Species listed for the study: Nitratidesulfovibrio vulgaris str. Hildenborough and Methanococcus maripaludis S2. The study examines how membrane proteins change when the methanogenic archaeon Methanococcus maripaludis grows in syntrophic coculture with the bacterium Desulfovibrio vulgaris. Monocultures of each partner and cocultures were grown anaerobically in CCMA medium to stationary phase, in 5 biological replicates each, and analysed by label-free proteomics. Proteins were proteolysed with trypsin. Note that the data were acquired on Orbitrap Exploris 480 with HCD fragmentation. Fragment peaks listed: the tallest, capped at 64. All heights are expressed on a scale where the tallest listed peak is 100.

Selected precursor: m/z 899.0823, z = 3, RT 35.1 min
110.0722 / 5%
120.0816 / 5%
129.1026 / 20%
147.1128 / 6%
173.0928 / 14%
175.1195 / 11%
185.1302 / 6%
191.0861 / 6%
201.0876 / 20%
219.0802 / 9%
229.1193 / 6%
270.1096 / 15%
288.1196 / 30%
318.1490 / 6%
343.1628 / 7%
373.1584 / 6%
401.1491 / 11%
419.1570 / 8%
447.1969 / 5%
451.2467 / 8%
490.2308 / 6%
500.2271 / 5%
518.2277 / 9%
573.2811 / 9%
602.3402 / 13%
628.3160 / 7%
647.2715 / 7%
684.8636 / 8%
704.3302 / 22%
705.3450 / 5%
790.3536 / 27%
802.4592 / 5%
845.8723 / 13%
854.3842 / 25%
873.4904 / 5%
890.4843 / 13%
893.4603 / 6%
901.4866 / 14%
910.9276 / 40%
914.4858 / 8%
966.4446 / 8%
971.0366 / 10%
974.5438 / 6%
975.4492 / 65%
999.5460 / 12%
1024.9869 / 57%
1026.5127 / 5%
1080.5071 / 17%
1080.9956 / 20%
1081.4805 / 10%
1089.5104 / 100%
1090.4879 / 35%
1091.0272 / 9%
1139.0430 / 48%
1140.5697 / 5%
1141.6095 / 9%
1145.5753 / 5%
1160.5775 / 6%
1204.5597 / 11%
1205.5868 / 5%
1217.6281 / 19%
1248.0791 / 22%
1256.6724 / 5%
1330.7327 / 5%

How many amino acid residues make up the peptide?
Length: 23 residues.

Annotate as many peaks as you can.
175.1195 = y1 +R, 901.4866 = y7, 451.2467 = y7^2, 573.2811 = y9^2 +ED, 704.3302 = y11^2 +FD, 790.3536 = y13^2 +GD, 854.3842 = y14^2 +Q, 910.9276 = y15^2 +I, 975.4492 = y16^2 +E, 1024.9869 = y17^2 +V, 1089.5104 = y18^2 +E, 1139.0430 = y19^2 +V, 1204.5597 = y20^2 +M, 1248.0791 = y21^2 +S, 201.0876 = b2 +AE, 288.1196 = b3 +S, 419.1570 = b4 +M, 518.2277 = b5 +V, 647.2715 = b6 +E, 845.8723 = y14-NH3^2, 966.4446 = y16-H2O^2, 1080.5071 = y18-H2O^2, 1080.9956 = y18-NH3^2, 270.1096 = b3-H2O, 401.1491 = b4-H2O, 173.0928 = a2, 490.2308 = a5, 185.1302 = int LA, 191.0861 = int SM-CO, 219.0802 = int SM, 229.1193 = int VE, 318.1490 = int SMV, 120.0816 = imm(F)

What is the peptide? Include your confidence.
AESMVEVEIQGDFDEDQRELAER
Probability: 99%

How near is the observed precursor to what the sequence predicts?
Theoretical m/z = 899.0766, thus error = +6.4 ppm.

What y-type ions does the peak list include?
y1, y7, y9, y11, y13, y14, y15, y16, y17, y18, y19, y20 and y21.

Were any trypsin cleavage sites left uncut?
Uncut after R18; total 1.

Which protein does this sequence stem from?
CBS domain-containing protein (MMP1016, Q6LYH5, Methanococcus maripaludis), residues 263 to 285.